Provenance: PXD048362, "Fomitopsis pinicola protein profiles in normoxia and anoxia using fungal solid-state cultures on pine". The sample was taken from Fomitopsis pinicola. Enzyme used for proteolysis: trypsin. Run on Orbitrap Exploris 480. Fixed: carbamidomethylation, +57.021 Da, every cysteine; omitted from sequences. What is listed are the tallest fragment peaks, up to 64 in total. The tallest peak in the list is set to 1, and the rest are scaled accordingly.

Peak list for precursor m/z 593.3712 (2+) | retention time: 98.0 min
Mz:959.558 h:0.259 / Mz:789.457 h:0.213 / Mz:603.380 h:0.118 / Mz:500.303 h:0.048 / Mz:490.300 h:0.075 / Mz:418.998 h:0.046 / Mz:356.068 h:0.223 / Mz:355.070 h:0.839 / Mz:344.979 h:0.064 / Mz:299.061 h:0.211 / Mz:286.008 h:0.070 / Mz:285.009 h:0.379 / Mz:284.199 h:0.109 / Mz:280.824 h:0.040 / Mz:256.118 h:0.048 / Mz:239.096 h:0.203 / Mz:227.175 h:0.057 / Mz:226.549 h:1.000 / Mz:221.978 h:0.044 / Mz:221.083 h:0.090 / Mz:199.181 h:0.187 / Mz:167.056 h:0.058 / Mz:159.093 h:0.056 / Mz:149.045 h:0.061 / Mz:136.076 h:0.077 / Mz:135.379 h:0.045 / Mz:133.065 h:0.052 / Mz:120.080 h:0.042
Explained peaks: y4 (490.300); y5 +L (603.380); y6 +W (789.457); y8 +GL (959.558); b2 +LL (227.175); b3 +G (284.199); a2 (199.181); imm W (159.093)
Sequences that fit: {"LLGLWLLTTR": "99%"}
Monoisotopic mass: 1184.7281 Da; Precursor error: -0.2 ppm; Backbone bonds with an ion: 5 of 9; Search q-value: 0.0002; Protein match: Meiotically up-regulated protein Msb1/Mug8 domain-containing protein (FOMPIDRAFT_1060869, S8E7G0); Measured neutral mass: 1184.728 Da